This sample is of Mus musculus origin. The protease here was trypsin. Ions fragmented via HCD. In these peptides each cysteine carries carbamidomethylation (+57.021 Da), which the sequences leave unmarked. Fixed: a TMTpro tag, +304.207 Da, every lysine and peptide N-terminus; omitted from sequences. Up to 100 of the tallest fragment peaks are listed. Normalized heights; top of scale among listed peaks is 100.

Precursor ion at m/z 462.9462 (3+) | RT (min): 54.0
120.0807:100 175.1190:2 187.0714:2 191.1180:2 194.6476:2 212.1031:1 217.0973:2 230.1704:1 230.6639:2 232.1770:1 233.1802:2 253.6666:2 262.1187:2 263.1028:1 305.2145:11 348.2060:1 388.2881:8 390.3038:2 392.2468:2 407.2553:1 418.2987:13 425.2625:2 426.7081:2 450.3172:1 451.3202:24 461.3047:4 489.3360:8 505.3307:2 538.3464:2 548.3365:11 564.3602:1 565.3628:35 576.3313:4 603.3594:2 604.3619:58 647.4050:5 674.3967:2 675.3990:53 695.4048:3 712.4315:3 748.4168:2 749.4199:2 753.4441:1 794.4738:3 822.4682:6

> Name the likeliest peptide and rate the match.
LADAFNK [secure, 99%]

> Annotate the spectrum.
* 120.0807 = F immonium
* 187.0714 = internal-AD
* 262.1187 = internal-FN
* 305.2145 = tag ion
* 348.2060 = y3-NH3 2+
* 390.3038 = a1
* 418.2987 = b1
* 451.3202 = y1
* 489.3360 = b2
* 548.3365 = y2-NH3
* 565.3628 = y2
* 604.3619 = b3
* 647.4050 = a4
* 675.3990 = b4
* 695.4048 = y3-NH3
* 712.4315 = y3
* 794.4738 = a5
* 822.4682 = b5